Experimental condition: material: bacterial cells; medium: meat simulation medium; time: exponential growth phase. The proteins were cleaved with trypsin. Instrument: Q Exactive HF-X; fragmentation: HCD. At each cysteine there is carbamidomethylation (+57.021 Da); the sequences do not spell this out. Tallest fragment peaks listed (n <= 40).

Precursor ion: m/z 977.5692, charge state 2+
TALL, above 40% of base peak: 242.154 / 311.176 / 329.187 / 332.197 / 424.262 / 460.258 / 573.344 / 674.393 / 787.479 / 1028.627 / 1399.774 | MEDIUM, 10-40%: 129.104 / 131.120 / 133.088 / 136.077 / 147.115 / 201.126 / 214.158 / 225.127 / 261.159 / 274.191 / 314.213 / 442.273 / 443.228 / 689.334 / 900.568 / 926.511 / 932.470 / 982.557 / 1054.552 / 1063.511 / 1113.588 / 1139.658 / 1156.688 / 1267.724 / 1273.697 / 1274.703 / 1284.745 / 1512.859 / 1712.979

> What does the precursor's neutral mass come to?
Using (m/z − 1.00728) × 2, the mass is 1953.124 Da.

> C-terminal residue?
It is lysine (K).

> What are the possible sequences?
1. LQSLLDQQQILTLQANK (confidence 0.99)

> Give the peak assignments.
129.104 is y1-H2O, 147.115 is y1, 201.126 is internal SL, 214.158 is a2, 225.127 is b2-NH3, 242.154 is b2, 261.159 is y2, 311.176 is b3-H2O, 314.213 is internal SLL, 329.187 is b3, 332.197 is y3, 424.262 is b4-H2O, 442.273 is b4, 443.228 is y4-NH3, 460.258 is y4, 573.344 is y5, 674.393 is y6, 787.479 is y7, 900.568 is y8, 926.511 is b8, 1028.627 is y9, 1139.658 is y10-NH3, 1156.688 is y10, 1267.724 is y11-NH3, 1284.745 is y11, 1399.774 is y12, 1512.859 is y13, 1712.979 is y15

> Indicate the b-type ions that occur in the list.
b2, b3, b4 and b8.

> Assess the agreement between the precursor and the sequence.
The deviation from the calculated m/z of 977.5520 is +17.6 ppm.

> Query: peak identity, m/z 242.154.
The ion observed at m/z 242.154 is b2. It represents the first 2 residues (LQ), charge 1+.